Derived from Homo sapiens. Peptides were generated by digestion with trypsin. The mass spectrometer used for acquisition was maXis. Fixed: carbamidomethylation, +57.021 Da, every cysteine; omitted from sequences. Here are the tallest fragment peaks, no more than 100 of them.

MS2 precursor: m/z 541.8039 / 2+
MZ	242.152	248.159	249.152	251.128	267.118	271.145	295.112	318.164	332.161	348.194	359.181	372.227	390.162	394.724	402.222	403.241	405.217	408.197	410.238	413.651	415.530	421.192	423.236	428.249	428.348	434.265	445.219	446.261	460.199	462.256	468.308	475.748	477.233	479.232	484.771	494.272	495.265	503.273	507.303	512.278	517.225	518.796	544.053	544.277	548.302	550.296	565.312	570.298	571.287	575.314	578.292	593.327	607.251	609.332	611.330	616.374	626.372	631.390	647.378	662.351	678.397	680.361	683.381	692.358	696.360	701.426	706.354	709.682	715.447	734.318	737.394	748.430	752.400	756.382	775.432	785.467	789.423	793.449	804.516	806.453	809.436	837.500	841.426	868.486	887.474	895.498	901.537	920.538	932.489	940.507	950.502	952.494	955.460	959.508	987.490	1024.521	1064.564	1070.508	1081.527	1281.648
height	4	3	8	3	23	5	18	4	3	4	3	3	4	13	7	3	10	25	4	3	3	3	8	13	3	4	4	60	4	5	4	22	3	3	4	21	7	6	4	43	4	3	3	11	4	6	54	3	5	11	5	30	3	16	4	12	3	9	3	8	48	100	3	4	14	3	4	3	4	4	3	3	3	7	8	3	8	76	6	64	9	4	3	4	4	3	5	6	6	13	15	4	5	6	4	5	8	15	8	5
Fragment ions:
| m/z | ion |
|---|---|
| 806.453 | y7 |
| 565.312 | y5 |
| 678.397 | y6 |
| 494.272 | y4 |
| 394.724 | y7-H2O²⁺ |
| 405.217 | b3 |
| 423.236 | y3 |
| 789.423 | b7-H2O |
| 901.537 | y8-H2O |
Likeliest peptide: YLQIAAFTR
Posterior probability: 0.98
Formula: C51H79N13O13 | Calculated mass: 1081.5920 Da | Mass error: +1.1 ppm | Bonds covered: 5 of 8 | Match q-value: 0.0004 | Protein: Apolipoprotein A-V (APOA5, Q6Q788) | Observed mass: 1081.593 Da | Termini: one end was not made by the enzyme